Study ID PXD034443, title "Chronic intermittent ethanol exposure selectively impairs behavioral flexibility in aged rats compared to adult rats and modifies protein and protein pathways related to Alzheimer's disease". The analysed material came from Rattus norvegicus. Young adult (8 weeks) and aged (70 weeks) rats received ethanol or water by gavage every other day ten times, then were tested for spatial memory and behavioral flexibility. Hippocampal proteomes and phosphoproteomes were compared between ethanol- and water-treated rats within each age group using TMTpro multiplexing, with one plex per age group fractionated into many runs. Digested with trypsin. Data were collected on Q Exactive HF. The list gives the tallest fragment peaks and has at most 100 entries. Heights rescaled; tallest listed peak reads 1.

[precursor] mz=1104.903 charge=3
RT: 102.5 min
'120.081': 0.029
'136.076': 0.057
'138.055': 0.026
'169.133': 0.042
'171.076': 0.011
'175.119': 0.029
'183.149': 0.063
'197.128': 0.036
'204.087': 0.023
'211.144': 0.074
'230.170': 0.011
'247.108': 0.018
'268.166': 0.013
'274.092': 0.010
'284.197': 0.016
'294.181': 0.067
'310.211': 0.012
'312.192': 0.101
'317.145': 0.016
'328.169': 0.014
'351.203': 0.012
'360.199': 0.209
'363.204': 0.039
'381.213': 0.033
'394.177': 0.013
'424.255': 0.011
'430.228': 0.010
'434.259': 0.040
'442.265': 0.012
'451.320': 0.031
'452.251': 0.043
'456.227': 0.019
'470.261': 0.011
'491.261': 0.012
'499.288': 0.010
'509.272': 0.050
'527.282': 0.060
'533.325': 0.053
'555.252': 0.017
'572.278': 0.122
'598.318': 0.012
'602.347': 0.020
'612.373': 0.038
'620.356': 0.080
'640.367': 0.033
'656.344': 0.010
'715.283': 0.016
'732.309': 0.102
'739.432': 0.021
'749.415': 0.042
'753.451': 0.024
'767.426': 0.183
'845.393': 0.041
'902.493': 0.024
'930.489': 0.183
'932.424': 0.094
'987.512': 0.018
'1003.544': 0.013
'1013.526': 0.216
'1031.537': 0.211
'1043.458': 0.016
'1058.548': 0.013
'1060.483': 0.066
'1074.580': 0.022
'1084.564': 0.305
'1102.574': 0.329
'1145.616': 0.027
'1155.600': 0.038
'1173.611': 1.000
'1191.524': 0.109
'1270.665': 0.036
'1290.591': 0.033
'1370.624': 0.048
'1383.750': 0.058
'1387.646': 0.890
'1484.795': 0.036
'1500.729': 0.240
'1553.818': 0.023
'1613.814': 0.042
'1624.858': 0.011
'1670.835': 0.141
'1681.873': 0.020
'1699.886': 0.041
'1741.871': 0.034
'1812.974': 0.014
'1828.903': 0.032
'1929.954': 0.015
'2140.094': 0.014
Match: [+304.2071]-EVSFYTAAPLTSAGILPVMQSLC[+57.0215]PDGQR
Estimated probability: 0.99
Modifications: a TMTpro tag on the N-terminus and carbamidomethylation on C23
Matched intensity: 92%
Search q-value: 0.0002
Protein: ATP binding cassette subfamily A member 2 (Abca2, A0A8I6A5D9)
Protein's organism: Rattus norvegicus
Fragment annotation:
120.081	immonium F
136.076	immonium Y
169.133	int PV-CO
175.119	y1
183.149	int PL-CO
197.128	int PV
211.144	int PL
284.197	int GIL
294.181	int PLT-H2O
310.211	int LPV
312.192	int PLT
317.145	int TSAG
328.169	int PVM
360.199	y3
434.259	b1
456.227	int PVMQ
470.261	int PLTSA
527.282	int PLTSAG
533.325	b2
555.252	y5-NH3
572.278	y5
602.347	b3-H2O
620.356	b3
656.344	int PVMQSL
715.283	y6-NH3
732.309	y6
739.432	a4
749.415	b4-H2O
767.426	b4
845.393	y7
902.493	a5
930.489	b5
932.424	y8
1003.544	a6
1013.526	b6-H2O
1031.537	b6
1043.458	y9-NH3
1060.483	y9
1074.580	a7
1084.564	b7-H2O
1102.574	b7
1145.616	a8
1155.600	b8-H2O
1173.611	b8
1191.524	y10
1270.665	b9
1290.591	y11
1370.624	y12-NH3
1383.750	b10
1387.646	y12
1484.795	b11
1500.729	y13
1553.818	b12-H2O
1613.814	y14
1624.858	b13-H2O
1670.835	y15
1681.873	b14-H2O
1699.886	b14
1741.871	y16
1812.974	b15
1828.903	y17
1929.954	y18
2140.094	y20